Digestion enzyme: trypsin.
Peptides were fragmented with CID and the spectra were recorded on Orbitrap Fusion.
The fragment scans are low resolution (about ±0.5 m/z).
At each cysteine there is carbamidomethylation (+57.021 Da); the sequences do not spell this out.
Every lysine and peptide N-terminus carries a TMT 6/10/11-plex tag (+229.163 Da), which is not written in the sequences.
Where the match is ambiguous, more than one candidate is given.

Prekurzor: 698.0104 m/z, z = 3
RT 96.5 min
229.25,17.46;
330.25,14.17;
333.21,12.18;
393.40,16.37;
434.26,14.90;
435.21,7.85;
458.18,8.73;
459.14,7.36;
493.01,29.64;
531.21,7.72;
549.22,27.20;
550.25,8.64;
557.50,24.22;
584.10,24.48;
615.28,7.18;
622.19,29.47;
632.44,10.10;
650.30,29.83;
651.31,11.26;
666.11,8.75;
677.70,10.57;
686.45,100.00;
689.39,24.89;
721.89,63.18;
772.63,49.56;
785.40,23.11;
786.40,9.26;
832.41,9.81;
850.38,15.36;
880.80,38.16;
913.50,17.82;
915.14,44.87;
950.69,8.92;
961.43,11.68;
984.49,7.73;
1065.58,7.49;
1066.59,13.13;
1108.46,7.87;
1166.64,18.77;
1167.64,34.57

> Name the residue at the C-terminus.
Arginine, R.

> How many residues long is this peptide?
17 residues in total.

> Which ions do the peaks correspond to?
y(3) at 333.21, y(4) at 434.26, y(5) at 549.22, y(6) at 650.30, y(8) at 850.38, y(10) at 1108.46, b(3) at 615.28, b(5) at 785.40, b(5)(2+) at 393.40, b(6) at 913.50, b(7) at 984.49, b(7)(2+) at 493.01, b(8)(2+) at 557.50, b(9)(2+) at 622.19, b(11)(2+) at 721.89, b(12)(2+) at 772.63, b(14)(2+) at 880.80, y(5)-H2O at 531.21, y(8)-H2O at 832.41, y(9)-H2O at 961.43, b(15)-H2O(2+) at 915.14, b(16)-H2O(2+) at 950.69, b(10)(2+) or b(4) at 686.45, y(5) M+1 at 550.25, y(6) M+1 at 651.31, b(5) M+1 at 786.40

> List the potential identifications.
WAQAVQAEEEATDTSAR
Confidence: 0.99

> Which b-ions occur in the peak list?
b3, b5, b6, b7, b8, b9, b11, b12 and b14.

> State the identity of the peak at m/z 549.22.
What appears at m/z 549.22 is y(5), namely the last 5 residues (DTSAR), charge 1+.

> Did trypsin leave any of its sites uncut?
No site was missed.

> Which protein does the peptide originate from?
Uncharacterized protein (PAPYR_6597, A0ABQ8UKG7), residues 694 to 710.